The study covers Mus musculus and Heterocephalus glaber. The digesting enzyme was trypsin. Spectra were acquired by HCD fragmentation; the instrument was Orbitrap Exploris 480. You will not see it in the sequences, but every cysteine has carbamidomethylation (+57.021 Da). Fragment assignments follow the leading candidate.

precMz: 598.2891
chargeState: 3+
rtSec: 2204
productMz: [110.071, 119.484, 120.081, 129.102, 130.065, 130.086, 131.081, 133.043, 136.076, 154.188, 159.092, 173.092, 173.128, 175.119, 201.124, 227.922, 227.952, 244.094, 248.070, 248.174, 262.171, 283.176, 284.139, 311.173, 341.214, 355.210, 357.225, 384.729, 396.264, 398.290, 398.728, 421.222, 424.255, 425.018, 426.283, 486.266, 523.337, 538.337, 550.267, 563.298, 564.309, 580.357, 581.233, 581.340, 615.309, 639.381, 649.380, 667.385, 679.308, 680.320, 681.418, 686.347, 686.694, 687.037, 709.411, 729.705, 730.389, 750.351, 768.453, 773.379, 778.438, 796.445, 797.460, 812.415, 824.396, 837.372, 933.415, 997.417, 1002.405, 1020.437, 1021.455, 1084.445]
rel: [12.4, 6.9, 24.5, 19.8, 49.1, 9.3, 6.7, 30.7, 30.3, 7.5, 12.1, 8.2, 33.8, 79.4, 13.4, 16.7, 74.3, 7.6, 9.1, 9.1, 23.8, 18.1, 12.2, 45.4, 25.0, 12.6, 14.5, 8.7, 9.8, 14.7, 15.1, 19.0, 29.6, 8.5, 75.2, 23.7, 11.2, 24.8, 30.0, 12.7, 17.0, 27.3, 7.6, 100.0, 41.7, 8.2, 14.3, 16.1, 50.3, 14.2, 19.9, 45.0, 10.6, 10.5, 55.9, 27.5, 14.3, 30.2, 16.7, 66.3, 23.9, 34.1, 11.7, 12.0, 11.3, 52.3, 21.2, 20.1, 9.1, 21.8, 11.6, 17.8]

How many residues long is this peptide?
15 amino acid residues.

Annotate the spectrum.
* 175.119 = y_1
* 421.222 = y_3
* 550.267 = y_4
* 679.308 = y_5
* 750.351 = y_6
* 837.372 = y_7
* 997.417 = y_8
* 1084.445 = y_9
* 426.283 = b_4
* 523.337 = b_5
* 262.171 = b_5++
* 709.411 = b_6
* 355.210 = b_6++
* 796.445 = b_7
* 398.728 = b_7++
* 357.225 = y_3-CH4SO
* 486.266 = y_4-CH4SO
* 615.309 = y_5-CH4SO
* 686.347 = y_6-CH4SO
* 773.379 = y_7-CH4SO
* 933.415 = y_8-CH4SO
* 1020.437 = y_9-CH4SO
* 120.081 = b_2-NH3++
* 778.438 = b_7-H2O
* 398.290 = a_4
* 681.418 = a_6
* 768.453 = a_7
* 133.043 = imm(C(cam))
* 159.092 = imm(W)

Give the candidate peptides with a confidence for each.
1. VRGLPWSCSAEEVM(ox)R, 0.99

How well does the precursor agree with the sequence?
The calculated m/z comes out at 598.2872, for an error of +3.3 ppm.

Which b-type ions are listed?
b4, b5, b6 and b7.